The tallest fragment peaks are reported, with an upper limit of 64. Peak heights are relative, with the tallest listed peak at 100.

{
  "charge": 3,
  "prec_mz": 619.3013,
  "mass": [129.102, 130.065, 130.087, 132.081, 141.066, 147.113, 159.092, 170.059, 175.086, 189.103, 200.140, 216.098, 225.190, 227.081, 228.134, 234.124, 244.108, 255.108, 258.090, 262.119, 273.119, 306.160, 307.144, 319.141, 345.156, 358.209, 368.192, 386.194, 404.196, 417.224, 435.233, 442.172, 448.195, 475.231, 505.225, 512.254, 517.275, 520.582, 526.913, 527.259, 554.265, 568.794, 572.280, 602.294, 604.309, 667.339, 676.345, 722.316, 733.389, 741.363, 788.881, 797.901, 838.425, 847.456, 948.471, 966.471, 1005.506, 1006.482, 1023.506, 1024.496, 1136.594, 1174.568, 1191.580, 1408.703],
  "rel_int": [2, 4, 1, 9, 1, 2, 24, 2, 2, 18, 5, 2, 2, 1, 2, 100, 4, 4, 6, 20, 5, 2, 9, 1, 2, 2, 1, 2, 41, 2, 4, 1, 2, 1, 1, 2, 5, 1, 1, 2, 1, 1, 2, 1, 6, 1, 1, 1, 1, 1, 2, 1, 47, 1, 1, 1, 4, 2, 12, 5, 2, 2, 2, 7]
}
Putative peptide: (+57.02)-GFWGTNLGQPHSLPC(+57.02)K
Posterior probability: 0.70
Neutral mass: 1854.882 Da
Marked peaks: a2+ at 234.124, y7+ at 838.425, y3+ at 404.196, immonium W at 159.092, b2+ at 262.119, y9+ at 1023.506, y2+ at 307.144, y13+ at 1408.703, int(PC(+57.02)) at 258.090, y5+ at 604.309, int(GTN) at 273.119, y4+ at 517.275, int(NL-CO) at 200.140, int(GTN-H2O) at 255.108, int(PHSL) at 435.233, y9-H2O+ at 1005.506, b2-H2O+ at 244.108, y14-H2O++ at 788.881, y1-H2O+ at 129.102, int(WGT) at 345.156, int(NL) at 228.134, y9++ at 512.254, b3+ at 448.195, int(TN) at 216.098, y1+ at 147.113, y10+ at 1136.594, y9-NH3+ at 1006.482, y8-H2O+ at 948.471, y8+ at 966.471, y6+ at 741.363, y12++ at 676.345, y1-NH3+ at 130.087, b4+ at 505.225, y10++ at 568.794, y8-NH3++ at 475.231, y12-H2O++ at 667.339, y14++ at 797.901

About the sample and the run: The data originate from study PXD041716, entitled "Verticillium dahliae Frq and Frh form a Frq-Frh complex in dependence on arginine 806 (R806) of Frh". The analysed material came from Verticillium dahliae JR2. Experimental condition: strain: JR2; material: mycelium; medium: simulated xylem medium; time: 2 days; extract: GFP pull-down eluate. The sample was digested using trypsin. The mass spectrometer was Q Exactive HF. Where isotope peaks gave a fragment's charge, it was converted to its singly charged m/z.